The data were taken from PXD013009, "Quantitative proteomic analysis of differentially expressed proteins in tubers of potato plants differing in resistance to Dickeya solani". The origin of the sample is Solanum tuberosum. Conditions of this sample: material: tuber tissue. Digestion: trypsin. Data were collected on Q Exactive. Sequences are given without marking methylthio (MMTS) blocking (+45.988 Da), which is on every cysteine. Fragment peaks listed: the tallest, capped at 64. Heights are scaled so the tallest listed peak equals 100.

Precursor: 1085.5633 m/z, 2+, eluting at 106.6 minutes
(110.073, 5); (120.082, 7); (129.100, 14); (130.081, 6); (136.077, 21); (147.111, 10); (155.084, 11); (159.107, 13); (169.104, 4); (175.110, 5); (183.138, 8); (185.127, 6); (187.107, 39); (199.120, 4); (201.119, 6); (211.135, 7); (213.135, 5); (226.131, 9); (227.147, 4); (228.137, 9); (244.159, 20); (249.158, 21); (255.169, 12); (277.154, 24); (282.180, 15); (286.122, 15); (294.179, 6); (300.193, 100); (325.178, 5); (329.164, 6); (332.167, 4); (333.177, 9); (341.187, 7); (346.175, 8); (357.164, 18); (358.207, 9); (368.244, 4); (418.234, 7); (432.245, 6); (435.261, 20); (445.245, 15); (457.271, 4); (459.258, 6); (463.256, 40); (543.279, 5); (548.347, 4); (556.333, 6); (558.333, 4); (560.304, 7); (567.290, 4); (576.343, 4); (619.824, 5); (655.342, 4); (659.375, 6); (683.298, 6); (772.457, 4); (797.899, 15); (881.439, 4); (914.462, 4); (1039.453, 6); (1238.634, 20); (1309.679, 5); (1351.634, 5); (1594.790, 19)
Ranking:
- SVLYIPGMAPLNNEDVVNPK, 0.99
Elemental formula: C97H156N24O30S; Cleavages seen: 10 of 19; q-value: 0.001
Peak annotations:
mz,ion
147.111,y1
358.207,y3
457.271,y4
914.462,y8
1238.634,y11
619.824,y11++
1309.679,y12
655.342,y12++
1594.790,y15
797.899,y15++
187.107,b2
300.193,b3
463.256,b4
576.343,b5
341.187,y3-NH3
282.180,b3-H2O
445.245,b4-H2O
558.333,b5-H2O
435.261,a4
548.347,a5
228.137,internal LN
249.158,internal LY-CO
277.154,internal LY
286.122,internal PGM
683.298,internal PLNNED
136.077,imm. Y